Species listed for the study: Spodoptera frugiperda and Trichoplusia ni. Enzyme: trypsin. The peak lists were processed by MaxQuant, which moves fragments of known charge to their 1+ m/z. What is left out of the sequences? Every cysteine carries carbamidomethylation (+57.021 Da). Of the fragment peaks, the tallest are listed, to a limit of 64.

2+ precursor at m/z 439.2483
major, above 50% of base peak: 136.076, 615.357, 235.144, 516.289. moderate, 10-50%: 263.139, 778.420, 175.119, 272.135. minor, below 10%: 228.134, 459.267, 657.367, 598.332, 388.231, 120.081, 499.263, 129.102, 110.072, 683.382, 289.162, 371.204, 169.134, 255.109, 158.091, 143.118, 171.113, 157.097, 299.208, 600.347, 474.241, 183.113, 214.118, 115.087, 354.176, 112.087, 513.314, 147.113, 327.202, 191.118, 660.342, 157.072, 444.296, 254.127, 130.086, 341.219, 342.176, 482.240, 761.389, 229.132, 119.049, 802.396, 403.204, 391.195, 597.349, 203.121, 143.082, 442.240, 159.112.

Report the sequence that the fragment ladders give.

The 2+ precursor at m/z 439.2483 corresponds to a neutral mass of 876.482 Da.

y ions read from the C-terminal end; the starting point is water plus a proton (19.018):
y1 175.119: +156.101 = R
y2 289.162: +114.043 = N
y3 388.231: +99.069 = V
y4 459.267: +71.036 = A
y5 516.289: +57.022 = G
y6 615.357: +99.068 = V
y7 778.420: +163.063 = Y
Mass difference, last y ion to MH+: 99.07 = V

The match is the peptide VYVGAVNR. Its calculated mass is 876.482 Da.

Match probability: 0.99
Identified fragments:
| m/z | ion |
|---|---|
| 112.087 | imm R-17 |
| 129.102 | int(VG-28) |
| 136.076 | imm Y |
| 143.118 | int(AV-28) |
| 157.097 | int(VG) |
| 158.091 | y1-17 |
| 171.113 | int(AV) |
| 175.119 | y1 |
| 214.118 | int(VN) |
| 228.134 | int(VGA) |
| 235.144 | a2 |
| 263.139 | b2 |
| 272.135 | y2-17 |
| 289.162 | y2 |
| 327.202 | int(VGAV) |
| 342.176 | int(GAVN) |
| 371.204 | y3-17 |
| 388.231 | y3 |
| 391.195 | int(YVGA) |
| 442.240 | y4-17 |
| 459.267 | y4 |
| 499.263 | y5-17 |
| 516.289 | y5 |
| 598.332 | y6-17 |
| 615.357 | y6 |
| 761.389 | y7-17 |
| 778.420 | y7 |